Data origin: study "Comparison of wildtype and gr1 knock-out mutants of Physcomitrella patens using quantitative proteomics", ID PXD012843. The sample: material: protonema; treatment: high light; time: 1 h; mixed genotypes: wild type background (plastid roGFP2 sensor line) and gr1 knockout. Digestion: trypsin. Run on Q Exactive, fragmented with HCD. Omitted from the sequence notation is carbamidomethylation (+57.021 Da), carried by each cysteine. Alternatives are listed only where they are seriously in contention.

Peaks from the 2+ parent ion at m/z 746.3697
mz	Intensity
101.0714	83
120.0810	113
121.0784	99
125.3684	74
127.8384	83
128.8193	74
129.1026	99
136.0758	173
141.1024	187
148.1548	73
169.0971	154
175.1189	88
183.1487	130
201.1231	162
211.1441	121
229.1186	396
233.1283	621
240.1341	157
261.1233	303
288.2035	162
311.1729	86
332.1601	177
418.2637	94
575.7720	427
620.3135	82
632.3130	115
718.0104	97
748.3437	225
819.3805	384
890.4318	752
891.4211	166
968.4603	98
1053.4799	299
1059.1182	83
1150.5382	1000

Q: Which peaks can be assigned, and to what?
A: 1150.5382: y10, 890.4318: y8, 233.1283: internal PY-CO, 575.7720: y10²⁺, 229.1186: b2, 819.3805: y7, 261.1233: internal PY, 1053.4799: y9, 748.3437: y6, 332.1601: internal PYA, 136.0758: imm. Y, 288.2035: y2, 201.1231: a2, 183.1487: internal IP-CO, 211.1441: internal IP, 632.3130: y11²⁺, 175.1189: y1

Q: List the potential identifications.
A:
#1 IDIPYAASEDELR, 99%